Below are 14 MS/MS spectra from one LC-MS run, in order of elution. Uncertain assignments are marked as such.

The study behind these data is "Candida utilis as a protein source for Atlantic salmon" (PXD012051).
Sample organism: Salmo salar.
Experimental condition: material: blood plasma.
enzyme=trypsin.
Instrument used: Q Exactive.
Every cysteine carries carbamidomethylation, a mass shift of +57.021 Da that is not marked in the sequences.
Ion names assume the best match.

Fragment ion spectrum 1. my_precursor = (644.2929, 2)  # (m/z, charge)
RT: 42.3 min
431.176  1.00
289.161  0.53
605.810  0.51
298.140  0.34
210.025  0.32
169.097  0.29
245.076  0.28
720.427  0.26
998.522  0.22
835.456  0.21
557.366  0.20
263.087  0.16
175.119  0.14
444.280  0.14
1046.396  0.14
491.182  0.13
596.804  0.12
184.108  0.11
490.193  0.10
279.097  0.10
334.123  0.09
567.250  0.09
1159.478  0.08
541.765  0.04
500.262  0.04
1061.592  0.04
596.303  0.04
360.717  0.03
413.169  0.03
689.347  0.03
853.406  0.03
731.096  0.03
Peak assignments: 175.119 is y1, 289.161 is y2, 567.250 is y4, 1046.396 is y8, 1159.478 is y9
Potential peptides:
1. KLGFCDYN(+0.98)NR | very likely

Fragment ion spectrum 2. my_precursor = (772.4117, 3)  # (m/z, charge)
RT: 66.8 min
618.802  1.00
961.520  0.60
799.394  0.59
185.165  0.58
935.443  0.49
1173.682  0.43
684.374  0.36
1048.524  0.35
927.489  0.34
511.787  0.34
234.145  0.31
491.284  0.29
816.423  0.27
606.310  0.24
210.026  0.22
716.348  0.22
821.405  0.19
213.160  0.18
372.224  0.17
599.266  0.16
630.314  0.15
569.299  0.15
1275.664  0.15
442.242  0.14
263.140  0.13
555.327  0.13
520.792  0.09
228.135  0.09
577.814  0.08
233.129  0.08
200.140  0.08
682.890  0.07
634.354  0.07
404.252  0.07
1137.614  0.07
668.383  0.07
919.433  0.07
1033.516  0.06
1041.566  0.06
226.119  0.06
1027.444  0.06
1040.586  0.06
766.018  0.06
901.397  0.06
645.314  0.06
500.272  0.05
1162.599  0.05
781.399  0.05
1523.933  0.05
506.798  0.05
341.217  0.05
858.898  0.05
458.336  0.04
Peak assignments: 200.140 is int(IN-CO), 228.135 is int(IN), 234.145 is y2, 341.217 is int(INL), 404.252 is y4, 442.242 is b4, 491.284 is y5, 511.787 is b9-H2O(2+), 520.792 is b9(2+), 555.327 is b5, 569.299 is b10-NH3(2+), 577.814 is b10(2+), 606.310 is y6, 634.354 is b11(2+), 684.374 is b6, 799.394 is b7, 816.423 is y15(2+), 821.405 is y8, 927.489 is b8, 935.443 is y9, 1040.586 is b9, 1048.524 is y10, 1275.664 is y12
Potential peptides:
1. VRGELEDKINLLNSQN(+0.98)SGISK | near certain

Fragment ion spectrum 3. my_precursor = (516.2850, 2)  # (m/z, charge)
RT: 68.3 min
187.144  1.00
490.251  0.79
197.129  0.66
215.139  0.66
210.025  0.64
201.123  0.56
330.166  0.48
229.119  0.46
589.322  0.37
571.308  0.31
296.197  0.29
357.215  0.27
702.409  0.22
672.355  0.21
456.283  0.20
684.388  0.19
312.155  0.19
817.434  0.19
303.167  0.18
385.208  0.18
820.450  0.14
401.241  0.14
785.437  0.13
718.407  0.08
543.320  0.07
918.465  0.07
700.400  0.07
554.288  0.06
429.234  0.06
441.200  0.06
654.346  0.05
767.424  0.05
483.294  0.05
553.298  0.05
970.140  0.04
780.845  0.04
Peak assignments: 187.144 is a2, 197.129 is b2-H2O, 215.139 is b2, 229.119 is y2-H2O, 312.155 is b3-H2O, 330.166 is b3, 357.215 is int(KDL), 429.234 is int(TDIV), 456.283 is int(DIVK), 490.251 is y4, 571.308 is y5-H2O, 589.322 is y5, 684.388 is y6-H2O, 702.409 is y6, 767.424 is b7-H2O, 785.437 is b7, 817.434 is y7, 918.465 is y8
Potential peptides:
1. ITDIVKDLD | near certain

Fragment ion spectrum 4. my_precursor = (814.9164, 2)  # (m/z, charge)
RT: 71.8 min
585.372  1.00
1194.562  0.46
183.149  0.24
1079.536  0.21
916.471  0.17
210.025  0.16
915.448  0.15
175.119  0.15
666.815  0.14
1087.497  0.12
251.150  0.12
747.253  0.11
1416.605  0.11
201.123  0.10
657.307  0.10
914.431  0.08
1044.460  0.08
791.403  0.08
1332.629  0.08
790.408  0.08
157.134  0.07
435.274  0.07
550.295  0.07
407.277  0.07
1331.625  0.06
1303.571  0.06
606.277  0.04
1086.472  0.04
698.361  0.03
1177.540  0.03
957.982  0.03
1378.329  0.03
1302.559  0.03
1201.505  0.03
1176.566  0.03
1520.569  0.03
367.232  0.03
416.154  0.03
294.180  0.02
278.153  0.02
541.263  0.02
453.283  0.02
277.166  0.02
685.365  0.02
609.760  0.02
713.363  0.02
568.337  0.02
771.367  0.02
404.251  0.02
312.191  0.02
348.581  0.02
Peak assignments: 157.134 is a2, 175.119 is y1, 201.123 is int(TV), 251.150 is int(LH), 294.180 is int(PIT-H2O), 312.191 is int(PIT), 407.277 is a4, 416.154 is int(HN(+0.98)Y), 435.274 is b4, 550.295 is b5, 568.337 is y5-NH3, 585.372 is y5, 657.307 is y11-H2O(2+), 685.365 is a6, 713.363 is b6, 916.471 is y8, 1044.460 is b9, 1079.536 is y9, 1176.566 is y10-H2O, 1177.540 is y10-NH3, 1194.562 is y10, 1331.625 is y11, 1332.629 is y11 iso1
Potential peptides:
1. AILHN(+0.98)YSEDPITVR | very likely

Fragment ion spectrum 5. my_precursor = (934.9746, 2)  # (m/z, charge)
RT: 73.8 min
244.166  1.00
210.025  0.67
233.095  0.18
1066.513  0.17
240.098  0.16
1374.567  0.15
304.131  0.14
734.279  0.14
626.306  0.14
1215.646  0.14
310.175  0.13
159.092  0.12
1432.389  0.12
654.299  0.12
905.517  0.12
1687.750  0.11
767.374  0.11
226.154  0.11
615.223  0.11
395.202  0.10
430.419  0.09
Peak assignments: 226.154 is y2-H2O, 233.095 is b2, 244.166 is y2, 304.131 is b3, 626.306 is b12-NH3(2+), 654.299 is b6, 767.374 is b7, 1215.646 is y11
Potential peptides:
1. TMAVNHLADLTTEEVPK | very likely

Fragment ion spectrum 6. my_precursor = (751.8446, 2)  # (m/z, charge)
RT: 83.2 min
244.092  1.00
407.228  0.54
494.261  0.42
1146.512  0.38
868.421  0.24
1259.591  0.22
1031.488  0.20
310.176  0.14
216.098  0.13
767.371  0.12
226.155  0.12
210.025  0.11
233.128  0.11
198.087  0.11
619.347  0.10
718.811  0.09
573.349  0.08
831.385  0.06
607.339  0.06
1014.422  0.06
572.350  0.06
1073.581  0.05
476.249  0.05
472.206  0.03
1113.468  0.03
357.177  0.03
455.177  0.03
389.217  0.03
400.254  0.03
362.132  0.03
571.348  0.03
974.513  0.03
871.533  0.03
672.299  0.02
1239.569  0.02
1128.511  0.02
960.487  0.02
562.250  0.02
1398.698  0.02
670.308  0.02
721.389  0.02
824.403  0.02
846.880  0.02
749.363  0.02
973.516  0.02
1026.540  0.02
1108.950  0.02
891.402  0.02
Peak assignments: 216.098 is a2, 244.092 is b2, 310.176 is y2, 357.177 is b3, 389.217 is y3-H2O, 407.228 is y3, 455.177 is b4-NH3, 472.206 is b4, 476.249 is y4-H2O, 494.261 is y4, 607.339 is y5, 749.363 is y6-H2O, 767.371 is y6, 868.421 is y7, 1031.488 is y8, 1128.511 is y9-H2O, 1146.512 is y9, 1259.591 is y10
Potential peptides:
1. N(+0.98)QIDYTCISPYK | toss-up
2. NQ(+0.98)IDYTCISPYK | long shot
Too few site-determining ions to place the modification firmly.

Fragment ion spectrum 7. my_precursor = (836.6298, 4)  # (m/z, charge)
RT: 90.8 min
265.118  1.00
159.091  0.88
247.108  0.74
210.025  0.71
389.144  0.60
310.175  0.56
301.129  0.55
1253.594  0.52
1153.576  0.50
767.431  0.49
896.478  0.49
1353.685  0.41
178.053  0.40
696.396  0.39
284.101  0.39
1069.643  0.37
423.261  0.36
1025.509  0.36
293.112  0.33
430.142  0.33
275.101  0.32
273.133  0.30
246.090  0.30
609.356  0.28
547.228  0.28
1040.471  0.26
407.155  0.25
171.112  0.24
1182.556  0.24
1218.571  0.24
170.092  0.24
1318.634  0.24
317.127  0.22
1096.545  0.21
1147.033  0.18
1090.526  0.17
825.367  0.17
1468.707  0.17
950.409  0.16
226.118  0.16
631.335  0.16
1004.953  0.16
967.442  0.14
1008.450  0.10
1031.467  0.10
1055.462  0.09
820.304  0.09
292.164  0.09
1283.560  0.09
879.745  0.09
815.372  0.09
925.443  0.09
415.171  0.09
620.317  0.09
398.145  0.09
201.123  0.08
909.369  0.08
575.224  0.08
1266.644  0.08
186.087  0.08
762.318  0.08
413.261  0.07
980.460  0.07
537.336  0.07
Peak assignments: 159.091 is imm W, 171.112 is int(VA), 186.087 is int(AN), 201.123 is int(SL), 246.090 is int(NM), 265.118 is a2, 273.133 is int(NW-CO), 275.101 is b2-H2O, 292.164 is y2-H2O, 293.112 is b2, 301.129 is int(NW), 310.175 is y2, 317.127 is int(NMA), 389.144 is b3-H2O, 407.155 is b3, 415.171 is int(NWN), 423.261 is y3, 575.224 is b4-H2O, 609.356 is y5, 696.396 is y6, 767.431 is y7, 820.304 is b6-H2O, 879.745 is y25(3+), 896.478 is y8, 909.369 is b7, 1004.953 is y18(2+), 1025.509 is y9, 1031.467 is y19-H2O(2+), 1040.471 is y19(2+), 1096.545 is y10, 1147.033 is y21(2+), 1153.576 is y11, 1182.556 is y22(2+), 1253.594 is y24(2+), 1266.644 is y12, 1353.685 is y13, 1468.707 is y14
Potential peptides:
1. EYNWNMAAANVACHDKN(+0.98)SLGAEEASSVLYK | very likely

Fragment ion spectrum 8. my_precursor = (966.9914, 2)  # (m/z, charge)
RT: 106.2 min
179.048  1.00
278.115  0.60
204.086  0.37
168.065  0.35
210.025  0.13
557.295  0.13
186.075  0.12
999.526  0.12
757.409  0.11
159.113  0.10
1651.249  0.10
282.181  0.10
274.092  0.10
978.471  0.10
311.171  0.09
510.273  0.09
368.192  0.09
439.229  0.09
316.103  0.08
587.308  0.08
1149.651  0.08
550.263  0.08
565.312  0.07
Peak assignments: 179.048 is y1, 278.115 is y2, 311.171 is int(PVN), 368.192 is int(GPVN), 587.308 is b5, 757.409 is b7, 999.526 is b9
Potential peptides:
1. SLKEELGIEGPVNAAFVC | very likely

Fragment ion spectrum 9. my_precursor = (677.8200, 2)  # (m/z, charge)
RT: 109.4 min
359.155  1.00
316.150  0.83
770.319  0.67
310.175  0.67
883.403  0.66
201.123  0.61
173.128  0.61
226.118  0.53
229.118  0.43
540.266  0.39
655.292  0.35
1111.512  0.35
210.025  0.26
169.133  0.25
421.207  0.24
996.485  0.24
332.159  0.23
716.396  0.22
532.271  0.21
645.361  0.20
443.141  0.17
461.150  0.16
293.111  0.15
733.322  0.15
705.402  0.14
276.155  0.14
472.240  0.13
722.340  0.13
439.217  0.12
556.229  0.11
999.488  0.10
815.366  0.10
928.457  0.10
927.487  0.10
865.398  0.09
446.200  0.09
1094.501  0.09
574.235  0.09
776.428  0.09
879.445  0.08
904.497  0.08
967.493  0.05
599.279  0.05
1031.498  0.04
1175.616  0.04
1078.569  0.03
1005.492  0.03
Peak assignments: 201.123 is int(ID-CO), 226.118 is b2-H2O, 229.118 is int(ID), 293.111 is int(EY), 310.175 is y2, 359.155 is b3, 421.207 is y3-H2O, 439.217 is y3, 461.150 is int(DDTE), 472.240 is b4, 540.266 is y4, 655.292 is y5, 770.319 is y6, 865.398 is y7-H2O, 883.403 is y7, 996.485 is y8, 1111.512 is y9
Potential peptides:
1. (+43.01)-SIDLLDDTEYK | very likely

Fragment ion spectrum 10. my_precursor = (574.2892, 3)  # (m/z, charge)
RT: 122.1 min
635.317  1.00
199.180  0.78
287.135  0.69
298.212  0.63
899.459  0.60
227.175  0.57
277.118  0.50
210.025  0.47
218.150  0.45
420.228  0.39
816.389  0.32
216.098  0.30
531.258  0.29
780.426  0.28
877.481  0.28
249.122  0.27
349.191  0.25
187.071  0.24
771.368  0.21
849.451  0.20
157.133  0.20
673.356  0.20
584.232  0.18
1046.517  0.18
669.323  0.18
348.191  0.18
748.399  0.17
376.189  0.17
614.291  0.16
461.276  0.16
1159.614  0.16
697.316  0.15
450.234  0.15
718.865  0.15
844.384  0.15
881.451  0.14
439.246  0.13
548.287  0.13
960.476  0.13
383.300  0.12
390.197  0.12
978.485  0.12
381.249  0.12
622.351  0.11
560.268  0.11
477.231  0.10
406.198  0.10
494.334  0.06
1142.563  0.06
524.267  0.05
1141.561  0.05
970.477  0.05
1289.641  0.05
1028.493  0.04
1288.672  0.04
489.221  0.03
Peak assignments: 187.071 is b2, 439.246 is y8(2+), 584.232 is b5, 622.351 is y5, 669.323 is a6, 697.316 is b6, 780.426 is y7, 816.389 is a7, 844.384 is b7, 877.481 is y8
Potential peptides:
1. ADVFELFPGTFQTVK, carrying a sodium ion in place of a proton (+21.982 Da) at an undetermined site | toss-up

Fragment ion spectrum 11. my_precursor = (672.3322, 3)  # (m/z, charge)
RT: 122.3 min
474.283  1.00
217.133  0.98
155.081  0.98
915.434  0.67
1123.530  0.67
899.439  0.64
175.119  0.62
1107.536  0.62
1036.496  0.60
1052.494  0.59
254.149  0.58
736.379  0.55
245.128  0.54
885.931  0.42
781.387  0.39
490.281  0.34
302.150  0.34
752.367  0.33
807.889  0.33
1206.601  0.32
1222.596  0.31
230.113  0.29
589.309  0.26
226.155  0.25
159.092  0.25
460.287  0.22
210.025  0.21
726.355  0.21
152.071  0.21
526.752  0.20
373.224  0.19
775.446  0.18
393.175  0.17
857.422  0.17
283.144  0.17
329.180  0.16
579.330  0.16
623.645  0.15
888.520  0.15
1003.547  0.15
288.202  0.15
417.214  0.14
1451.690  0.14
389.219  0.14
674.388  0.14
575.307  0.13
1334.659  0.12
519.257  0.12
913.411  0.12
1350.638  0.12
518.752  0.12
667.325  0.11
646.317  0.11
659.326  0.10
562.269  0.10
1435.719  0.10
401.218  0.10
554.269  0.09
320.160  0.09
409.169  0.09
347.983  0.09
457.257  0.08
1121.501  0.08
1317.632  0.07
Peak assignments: nothing assigned
Potential peptides: no peptide assigned

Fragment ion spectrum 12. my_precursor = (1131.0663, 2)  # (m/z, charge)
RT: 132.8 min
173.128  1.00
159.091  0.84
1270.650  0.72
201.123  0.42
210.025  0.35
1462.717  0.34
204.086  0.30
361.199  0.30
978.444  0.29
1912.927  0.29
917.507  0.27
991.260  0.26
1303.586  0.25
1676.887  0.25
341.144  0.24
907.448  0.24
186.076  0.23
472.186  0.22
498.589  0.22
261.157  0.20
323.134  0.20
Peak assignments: 261.157 is y2, 323.134 is b3-H2O, 341.144 is b3, 472.186 is b4, 917.507 is y8, 1462.717 is y13, 1676.887 is y15
Potential peptides:
1. NPEMITIGIDMEPIFN(+0.98)AINK | likely
2. NPEMITIGIDMEPIFNAIN(+0.98)K | long shot
Too few site-determining ions to place the modification firmly.

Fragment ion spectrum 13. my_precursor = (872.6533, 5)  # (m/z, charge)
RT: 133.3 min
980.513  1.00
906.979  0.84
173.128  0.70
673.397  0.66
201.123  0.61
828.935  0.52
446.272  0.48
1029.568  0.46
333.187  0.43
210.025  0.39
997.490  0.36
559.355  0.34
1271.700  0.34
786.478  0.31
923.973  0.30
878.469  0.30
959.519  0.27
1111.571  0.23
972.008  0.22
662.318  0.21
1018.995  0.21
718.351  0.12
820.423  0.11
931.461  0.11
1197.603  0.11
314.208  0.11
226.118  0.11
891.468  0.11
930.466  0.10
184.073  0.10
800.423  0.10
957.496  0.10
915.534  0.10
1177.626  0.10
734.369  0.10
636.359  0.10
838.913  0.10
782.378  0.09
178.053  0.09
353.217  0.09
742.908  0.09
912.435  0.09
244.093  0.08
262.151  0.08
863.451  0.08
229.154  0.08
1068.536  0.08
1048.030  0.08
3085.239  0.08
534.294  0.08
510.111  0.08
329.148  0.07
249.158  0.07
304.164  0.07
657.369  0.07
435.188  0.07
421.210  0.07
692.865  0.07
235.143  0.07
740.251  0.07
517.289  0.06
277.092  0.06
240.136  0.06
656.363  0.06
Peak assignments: 173.128 is a2, 201.123 is b2, 244.093 is int(DQ), 262.151 is y2, 304.164 is int(VFG), 314.208 is b3, 333.187 is y3, 353.217 is b4-H2O, 421.210 is int(LGYS), 446.272 is y4, 534.294 is b5, 559.355 is y5, 636.359 is y11(2+), 656.363 is y6-NH3, 657.369 is y6-NH3 iso1, 673.397 is y6, 742.908 is y13(2+), 786.478 is y7, 800.423 is y14(2+), 820.423 is y15-NH3(2+), 828.935 is y15(2+), 878.469 is y16(2+), 906.979 is y17(2+), 915.534 is y8, 972.008 is y18-NH3(2+), 980.513 is y18(2+), 1018.995 is b19(2+), 1029.568 is y9, 1068.536 is b20(2+), 1111.571 is y20(2+), 1271.700 is y11
Potential peptides:
1. SLLGYSTSALDQTDDKLLDVYVFGVGDNVNKNELNLIASR at M+2 | near certain

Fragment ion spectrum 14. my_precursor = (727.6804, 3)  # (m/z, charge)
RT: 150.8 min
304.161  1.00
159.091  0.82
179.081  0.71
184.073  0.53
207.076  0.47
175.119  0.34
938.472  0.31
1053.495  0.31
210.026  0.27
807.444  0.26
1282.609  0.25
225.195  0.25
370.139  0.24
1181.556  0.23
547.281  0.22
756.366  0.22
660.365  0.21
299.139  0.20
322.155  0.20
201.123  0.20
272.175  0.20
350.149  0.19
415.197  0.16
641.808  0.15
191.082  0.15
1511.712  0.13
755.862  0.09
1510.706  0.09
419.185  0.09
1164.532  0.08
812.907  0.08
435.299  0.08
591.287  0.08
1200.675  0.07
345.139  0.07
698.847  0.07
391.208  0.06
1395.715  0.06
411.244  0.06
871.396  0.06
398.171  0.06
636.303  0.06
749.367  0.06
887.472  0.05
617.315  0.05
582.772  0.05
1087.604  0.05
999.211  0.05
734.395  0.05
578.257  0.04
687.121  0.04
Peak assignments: 175.119 is y1, 272.175 is y2, 1053.495 is y20-H2O(2+)
Potential peptides:
1. GGQAGGGERSVGYNMHHITPR | long shot
2. IAVSCHDLTFSLQGCANER at M+3 | long shot
More than one sequence is compatible with the scan.